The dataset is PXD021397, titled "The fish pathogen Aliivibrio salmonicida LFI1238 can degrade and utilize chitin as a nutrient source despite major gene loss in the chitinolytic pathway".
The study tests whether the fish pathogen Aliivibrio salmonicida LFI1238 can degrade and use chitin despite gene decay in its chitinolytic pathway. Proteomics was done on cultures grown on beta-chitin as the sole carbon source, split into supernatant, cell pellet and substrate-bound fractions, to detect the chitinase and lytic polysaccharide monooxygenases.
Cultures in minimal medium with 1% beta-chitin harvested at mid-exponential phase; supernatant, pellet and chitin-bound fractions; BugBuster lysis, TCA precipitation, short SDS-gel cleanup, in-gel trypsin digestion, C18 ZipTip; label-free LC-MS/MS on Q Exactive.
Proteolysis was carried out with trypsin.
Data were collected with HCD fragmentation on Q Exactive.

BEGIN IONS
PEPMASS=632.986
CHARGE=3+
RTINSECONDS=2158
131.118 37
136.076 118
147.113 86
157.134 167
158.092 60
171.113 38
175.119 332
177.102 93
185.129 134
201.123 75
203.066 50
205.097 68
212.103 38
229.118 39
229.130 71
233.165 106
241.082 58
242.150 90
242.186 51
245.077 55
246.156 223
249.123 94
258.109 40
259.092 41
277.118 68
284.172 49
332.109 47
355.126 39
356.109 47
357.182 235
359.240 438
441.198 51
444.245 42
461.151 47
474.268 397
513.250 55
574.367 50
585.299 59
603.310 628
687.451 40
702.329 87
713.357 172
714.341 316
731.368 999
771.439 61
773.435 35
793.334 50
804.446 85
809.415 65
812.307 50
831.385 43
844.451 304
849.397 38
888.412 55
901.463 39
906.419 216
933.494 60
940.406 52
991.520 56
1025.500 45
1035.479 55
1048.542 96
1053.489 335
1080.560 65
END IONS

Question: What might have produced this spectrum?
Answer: IKSDEEFGFIQEDIAR
Conf.: confident

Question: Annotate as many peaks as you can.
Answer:
157.134  IA-CO internal
158.092  y1-NH3
175.119  y1
177.102  FG-CO internal
185.129  IA internal
201.123  DI-CO internal
203.066  SD internal
205.097  FG internal
229.118  DI internal
229.130  y2-NH3
241.082  EE-H2O internal
242.150  IQ internal
242.186  b2
245.077  DE internal
246.156  y2
249.123  EF-CO internal
258.109  QE internal
259.092  EE internal
277.118  EF internal
332.109  SDE internal
357.182  y6-H2O++
359.240  y3
444.245  b4
461.151  SDEE internal
474.268  y4
585.299  y5-H2O
603.310  y5
702.329  b6
713.357  y6-H2O
714.341  y6-NH3
731.368  y6
831.385  b7-H2O
844.451  y7
849.397  b7
888.412  b8-H2O
906.419  b8
991.520  y8
1025.500  a9
1035.479  b9-H2O
1048.542  y9
1053.489  b9